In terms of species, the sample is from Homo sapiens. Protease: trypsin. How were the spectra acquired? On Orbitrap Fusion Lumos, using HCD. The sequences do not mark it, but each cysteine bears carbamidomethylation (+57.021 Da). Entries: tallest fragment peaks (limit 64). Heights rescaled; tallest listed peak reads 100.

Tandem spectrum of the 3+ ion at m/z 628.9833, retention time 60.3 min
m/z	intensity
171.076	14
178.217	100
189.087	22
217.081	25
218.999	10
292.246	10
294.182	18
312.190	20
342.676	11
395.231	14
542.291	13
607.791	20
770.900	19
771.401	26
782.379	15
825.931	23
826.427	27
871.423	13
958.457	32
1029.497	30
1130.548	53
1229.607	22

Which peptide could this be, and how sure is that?
1. SEQPTLVTASK[+114.0429]DGYFK - 98%

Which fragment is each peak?
189.087 = a(2), 217.081 = b(2), 294.182 = y(2), 312.190 = int(PTL), 770.900 = y(13)^2, 771.401 = y(13)^2 M+1, 825.931 = y(14)-18^2, 826.427 = y(14)-17^2, 871.423 = y(6), 958.457 = y(7), 1029.497 = y(8), 1130.548 = y(9), 1229.607 = y(10)

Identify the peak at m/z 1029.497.
m/z 1029.497 is assigned as y(8), that is, the last 8 residues (ASKDGYFK), charge 1+.

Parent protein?
WD repeat-containing protein 75 (WDR75, Q8IWA0), residues 456 to 471.

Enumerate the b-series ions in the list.
b2.

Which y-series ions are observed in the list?
y2, y6, y7, y8, y9, y10 and y13.